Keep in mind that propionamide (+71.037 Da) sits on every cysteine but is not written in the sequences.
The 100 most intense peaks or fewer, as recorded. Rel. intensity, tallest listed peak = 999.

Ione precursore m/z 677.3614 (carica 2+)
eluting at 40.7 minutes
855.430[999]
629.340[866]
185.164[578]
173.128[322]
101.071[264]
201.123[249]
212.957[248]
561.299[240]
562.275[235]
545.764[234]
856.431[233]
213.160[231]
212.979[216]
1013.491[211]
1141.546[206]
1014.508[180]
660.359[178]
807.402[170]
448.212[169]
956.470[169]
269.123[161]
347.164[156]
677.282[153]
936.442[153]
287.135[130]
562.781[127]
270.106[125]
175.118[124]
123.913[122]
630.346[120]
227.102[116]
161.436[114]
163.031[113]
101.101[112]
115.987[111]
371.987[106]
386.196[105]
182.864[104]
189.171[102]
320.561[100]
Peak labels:
| m/z | ion |
|---|---|
| 101.071 | imm. Q |
| 175.118 | y1 |
| 185.164 | a2 |
| 213.160 | b2 |
| 227.102 | internal PE |
| 269.123 | internal QGT-H2O |
| 287.135 | internal QGT |
| 562.275 | y10-H2O 2+ |
| 562.781 | y10-H2O 2+ iso1 |
| 629.340 | y5 |
| 630.346 | y5 iso1 |
| 855.430 | y7 |
| 856.431 | y7 iso1 |
| 956.470 | y8 |
| 1013.491 | y9 |
| 1141.546 | y10 |
Leading candidate: LVQGTPEPPYPR (near certain)
Modified residues: none
Monoisotopic mass: 1352.7089 Da
Mass error: -0.4 ppm
Matched intensity: 55%
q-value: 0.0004
Protein match: Peptide deformylase (PDF, F1N5S7)
Position in protein: 56-67

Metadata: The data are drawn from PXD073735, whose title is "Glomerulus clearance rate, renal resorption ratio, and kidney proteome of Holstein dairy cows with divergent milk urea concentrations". The sample originates from Bos taurus. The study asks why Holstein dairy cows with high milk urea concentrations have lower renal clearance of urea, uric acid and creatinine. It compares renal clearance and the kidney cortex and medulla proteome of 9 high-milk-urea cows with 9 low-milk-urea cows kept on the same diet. Proteolytic enzyme: trypsin. Data were collected on Q Exactive HF.